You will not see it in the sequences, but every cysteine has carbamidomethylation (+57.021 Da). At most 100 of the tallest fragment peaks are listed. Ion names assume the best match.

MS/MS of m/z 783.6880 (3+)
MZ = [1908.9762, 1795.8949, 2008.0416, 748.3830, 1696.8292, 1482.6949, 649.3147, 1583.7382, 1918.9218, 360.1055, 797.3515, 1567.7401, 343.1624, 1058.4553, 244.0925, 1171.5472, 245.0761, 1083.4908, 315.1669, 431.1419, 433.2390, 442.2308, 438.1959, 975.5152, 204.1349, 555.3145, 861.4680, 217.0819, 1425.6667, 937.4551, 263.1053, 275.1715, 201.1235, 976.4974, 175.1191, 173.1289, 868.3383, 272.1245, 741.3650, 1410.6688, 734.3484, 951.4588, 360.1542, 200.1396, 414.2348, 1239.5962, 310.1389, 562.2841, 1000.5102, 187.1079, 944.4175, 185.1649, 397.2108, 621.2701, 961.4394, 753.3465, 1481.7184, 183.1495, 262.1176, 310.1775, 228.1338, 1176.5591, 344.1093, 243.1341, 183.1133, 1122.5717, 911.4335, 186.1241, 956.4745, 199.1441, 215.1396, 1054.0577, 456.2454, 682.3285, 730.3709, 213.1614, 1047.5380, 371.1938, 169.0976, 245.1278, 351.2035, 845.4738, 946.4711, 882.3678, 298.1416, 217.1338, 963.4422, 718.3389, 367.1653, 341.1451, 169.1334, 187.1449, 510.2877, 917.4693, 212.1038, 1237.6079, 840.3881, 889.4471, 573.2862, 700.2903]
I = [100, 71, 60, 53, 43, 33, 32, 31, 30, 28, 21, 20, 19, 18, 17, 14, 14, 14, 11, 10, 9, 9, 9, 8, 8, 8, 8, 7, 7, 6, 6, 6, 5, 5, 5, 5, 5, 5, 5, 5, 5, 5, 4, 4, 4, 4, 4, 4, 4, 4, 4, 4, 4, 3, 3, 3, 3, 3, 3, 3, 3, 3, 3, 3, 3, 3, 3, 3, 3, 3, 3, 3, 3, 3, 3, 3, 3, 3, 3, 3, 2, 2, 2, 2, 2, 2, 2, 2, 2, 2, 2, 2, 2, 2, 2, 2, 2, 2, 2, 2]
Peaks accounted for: y2 +GK = 204.13, y3 +A = 275.17, y5 +GT = 433.24, y6 +E = 562.28, y7 +S = 649.31, y8 +V = 748.38, y9 +I = 861.47, y10 +N = 975.52, y11 +F = 1122.57, y12 +D = 1237.61, y14 +PF = 1481.72, y14^2+ = 741.37, y18^2+ = 911.43, y19 +P = 1918.92, b2 +DE = 245.08, b3 +D = 360.11, b4 +A = 431.14, b9 = 868.34, y2-H2O = 186.12, y2-NH3 = 187.11, y8-H2O = 730.37, y19-NH3^2+ = 951.46, a2 = 217.08, N(deam)GA internal = 244.09, PPN(deam) internal = 310.14, PN(deam)GA internal = 341.15, PFD internal = 360.15, NIVS internal = 414.23, PPN(deam)GA internal = 438.20, PFDFN internal = 621.27, PFDFNI internal = 734.35
Assignment: DEDAPPN(deam)GAPFDFNIVSEGTAGK
Assignment confidence: 0.98
Modified residues: deamidation on N7 | Monoisotopic mass: 2348.0445 Da | Precursor mass error: -1.0 ppm | Share of listed intensity explained: 32% | Bonds covered: 15 of 22 | Protein match: Desmoglein-2.1 (dsg2.1, H2EQR6) | Position in protein: 547-569 | Protein's organism: Danio rerio | Residues the ladder does not order: D1-E2, P6-A9, P10-F11, G19-T20, G22-K23

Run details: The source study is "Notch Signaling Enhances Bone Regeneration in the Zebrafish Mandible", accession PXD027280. Organism(s): Danio rerio. The sample: material: regenerating mandible tissue. The protein sample was treated with trypsin for digestion. Recorded on Q Exactive HF. Note that fragments of known charge are reported as if singly charged.